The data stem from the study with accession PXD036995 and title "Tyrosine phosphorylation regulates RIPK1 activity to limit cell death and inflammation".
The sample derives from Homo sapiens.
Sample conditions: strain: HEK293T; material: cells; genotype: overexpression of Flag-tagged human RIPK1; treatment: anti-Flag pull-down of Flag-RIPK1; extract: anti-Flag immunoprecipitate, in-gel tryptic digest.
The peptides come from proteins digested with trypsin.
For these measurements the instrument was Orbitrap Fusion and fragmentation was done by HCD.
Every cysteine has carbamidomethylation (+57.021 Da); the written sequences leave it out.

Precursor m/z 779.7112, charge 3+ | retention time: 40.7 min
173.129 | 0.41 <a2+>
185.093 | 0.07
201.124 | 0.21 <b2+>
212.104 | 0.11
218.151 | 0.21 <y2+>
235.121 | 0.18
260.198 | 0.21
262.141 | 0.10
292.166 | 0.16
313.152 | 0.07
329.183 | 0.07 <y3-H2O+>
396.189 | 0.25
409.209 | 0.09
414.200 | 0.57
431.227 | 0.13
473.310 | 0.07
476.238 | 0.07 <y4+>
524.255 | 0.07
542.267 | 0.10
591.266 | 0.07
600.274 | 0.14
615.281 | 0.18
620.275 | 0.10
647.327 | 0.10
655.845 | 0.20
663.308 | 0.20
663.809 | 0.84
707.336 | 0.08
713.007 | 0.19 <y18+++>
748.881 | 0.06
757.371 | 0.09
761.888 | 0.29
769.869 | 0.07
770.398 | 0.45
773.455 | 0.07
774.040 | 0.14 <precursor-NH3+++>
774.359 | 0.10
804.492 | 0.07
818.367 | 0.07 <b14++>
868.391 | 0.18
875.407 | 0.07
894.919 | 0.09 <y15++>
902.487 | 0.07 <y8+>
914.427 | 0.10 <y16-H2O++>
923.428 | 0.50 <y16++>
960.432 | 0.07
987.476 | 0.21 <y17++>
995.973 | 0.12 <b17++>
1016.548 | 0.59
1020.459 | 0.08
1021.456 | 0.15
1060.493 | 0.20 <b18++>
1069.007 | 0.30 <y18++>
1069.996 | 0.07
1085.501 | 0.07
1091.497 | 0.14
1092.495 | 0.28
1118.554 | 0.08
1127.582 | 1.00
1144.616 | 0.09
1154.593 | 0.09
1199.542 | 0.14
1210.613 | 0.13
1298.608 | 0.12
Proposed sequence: TVYKGPNCIEHNEALLEEAK with a sodium ion in place of a proton (+21.982 Da); the site is not settled
Assignment confidence: good
Protein: Receptor-interacting serine/threonine-protein kinase 1 (RIPK1, Q13546) | Residues: 46-65 | Observed mass: 2336.112 Da